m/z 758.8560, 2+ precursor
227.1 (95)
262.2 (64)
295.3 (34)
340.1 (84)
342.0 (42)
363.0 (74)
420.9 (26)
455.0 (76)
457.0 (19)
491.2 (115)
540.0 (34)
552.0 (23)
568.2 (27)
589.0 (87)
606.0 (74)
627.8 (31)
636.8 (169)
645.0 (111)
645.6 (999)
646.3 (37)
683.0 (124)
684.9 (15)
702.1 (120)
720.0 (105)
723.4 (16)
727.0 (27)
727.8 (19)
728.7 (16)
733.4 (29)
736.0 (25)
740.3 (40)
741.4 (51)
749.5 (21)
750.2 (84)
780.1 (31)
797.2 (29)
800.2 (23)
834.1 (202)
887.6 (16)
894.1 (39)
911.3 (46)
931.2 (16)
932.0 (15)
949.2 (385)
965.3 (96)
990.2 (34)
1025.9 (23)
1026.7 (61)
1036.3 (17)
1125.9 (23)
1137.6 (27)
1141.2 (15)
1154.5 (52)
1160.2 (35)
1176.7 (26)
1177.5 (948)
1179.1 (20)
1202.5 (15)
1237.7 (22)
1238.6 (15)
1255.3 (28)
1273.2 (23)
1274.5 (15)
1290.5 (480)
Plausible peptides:
1) ILIC[+125.0477]DNNDQTSR, probability 99%
Modified residues: N-ethylmaleimide on C4 | Chemical formula: C61H101N19O24S | Explained intensity: 76% | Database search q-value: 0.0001 | Protein: CUB and zona pellucida-like domain-containing protein 1 (Cuzd1, P70412) | Stretches of unproven order: S11-R12
Marked peaks: y10(2+) (645.6); y9 (1177.5); y10 (1290.5); y8 (949.2); y7 (834.1); y10-H2O(2+) (636.8); b5 (683.0); y11(2+) or y6-H2O (702.1); y4 (491.2); y6 (720.0); b2 (227.1); y9(2+) or y5-NH3 (589.0); b3 (340.1); y3 (363.0); y5 (606.0); y2 (262.2); b9 (1154.5); b7 (911.3); b6-NH3 (780.1); b6 (797.2); b10 (1255.3); b4 (568.2)

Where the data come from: Enzyme used for proteolysis: trypsin. Instrument: Orbitrap Fusion Lumos, CID. Fragment tolerance: 0.5 m/z.